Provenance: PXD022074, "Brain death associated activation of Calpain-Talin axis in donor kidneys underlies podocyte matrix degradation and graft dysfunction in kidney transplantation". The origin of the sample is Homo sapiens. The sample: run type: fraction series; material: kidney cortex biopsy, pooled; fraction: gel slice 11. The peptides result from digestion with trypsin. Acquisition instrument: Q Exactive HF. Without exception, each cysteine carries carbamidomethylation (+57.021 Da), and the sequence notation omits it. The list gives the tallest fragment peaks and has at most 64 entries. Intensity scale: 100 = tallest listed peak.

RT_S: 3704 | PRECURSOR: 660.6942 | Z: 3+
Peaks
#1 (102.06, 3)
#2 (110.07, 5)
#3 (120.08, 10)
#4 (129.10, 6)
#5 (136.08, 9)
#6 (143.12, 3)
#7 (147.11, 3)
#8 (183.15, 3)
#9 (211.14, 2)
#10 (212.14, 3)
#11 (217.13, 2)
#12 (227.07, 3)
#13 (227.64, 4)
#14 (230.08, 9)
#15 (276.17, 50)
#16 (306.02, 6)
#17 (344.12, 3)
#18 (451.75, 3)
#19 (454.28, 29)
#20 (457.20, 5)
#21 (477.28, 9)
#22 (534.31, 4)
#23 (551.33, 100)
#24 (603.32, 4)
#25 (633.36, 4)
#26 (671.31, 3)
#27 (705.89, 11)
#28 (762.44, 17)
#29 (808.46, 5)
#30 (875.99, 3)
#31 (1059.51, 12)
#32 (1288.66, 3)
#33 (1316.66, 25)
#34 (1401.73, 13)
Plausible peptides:
1. DNNLLGRFELSGIPPAPR[Methyl]: probable
Modifications: methylation on R18 | Elemental formula: C88H142N26O26 | Theoretical neutral mass: 1979.0589 Da | Mass error: +1.0 ppm | Matched intensity: 80% | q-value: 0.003 | Observed mass: 1979.061 Da
Peak identities: 551.33 (y5+); 276.17 (y5++); 454.28 (y4+); 1316.66 (b12+); 762.44 (y14++); 1059.51 (b9+); 705.89 (y13++); 120.08 (F immonium); 230.08 (b2+); 457.20 (b4+); 808.46 (y8+); 227.64 (y4++); 534.31 (y5-NH3+); 875.99 (y16++); 1288.66 (a12+); 344.12 (b3+); 102.06 (E immonium); 183.15 (internal IP-CO); 211.14 (internal IP)